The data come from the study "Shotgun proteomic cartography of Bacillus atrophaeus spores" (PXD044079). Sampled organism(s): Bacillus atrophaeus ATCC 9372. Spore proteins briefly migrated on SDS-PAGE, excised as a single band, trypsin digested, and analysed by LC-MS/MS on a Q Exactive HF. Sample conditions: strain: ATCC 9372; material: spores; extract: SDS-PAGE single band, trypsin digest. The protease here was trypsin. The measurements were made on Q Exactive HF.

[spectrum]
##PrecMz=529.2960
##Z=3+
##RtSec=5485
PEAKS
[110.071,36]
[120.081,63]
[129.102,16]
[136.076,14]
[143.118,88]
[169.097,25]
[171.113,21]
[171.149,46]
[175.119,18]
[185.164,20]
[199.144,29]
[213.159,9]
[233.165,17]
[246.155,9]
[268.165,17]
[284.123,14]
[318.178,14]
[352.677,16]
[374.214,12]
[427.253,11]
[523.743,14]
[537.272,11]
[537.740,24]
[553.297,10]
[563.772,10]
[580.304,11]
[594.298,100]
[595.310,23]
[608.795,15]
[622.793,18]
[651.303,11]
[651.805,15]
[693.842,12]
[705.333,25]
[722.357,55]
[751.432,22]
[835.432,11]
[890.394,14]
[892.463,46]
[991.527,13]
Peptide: VVIDPAVGLQGYQAR (0.99)
Mods: none
Molecular formula: C71H116N20O21
Theoretical neutral mass: 1584.8624 Da
Mass error: +2.4 ppm
Explained intensity: 65%
Protein: Succinate--CoA ligase [ADP-forming] subunit beta (sucC, A0ABN3Z9V8)
Labelled peaks: {"594.298": "y(5)", "143.118": "internal AV-CO", "722.357": "y(6)", "171.149": "a(2)", "892.463": "y(8)", "199.144": "b(2)", "705.333": "y(6)-NH3", "169.097": "internal PA", "751.432": "b(8)", "171.113": "internal AV", "185.164": "internal VI-CO", "175.119": "y(1)", "268.165": "internal PAV", "284.123": "internal DPA", "136.076": "imm. Y", "991.527": "y(9)", "374.214": "y(3)", "835.432": "y(7)", "537.272": "y(4)", "427.253": "b(4)", "246.155": "y(2)", "213.159": "internal VI"}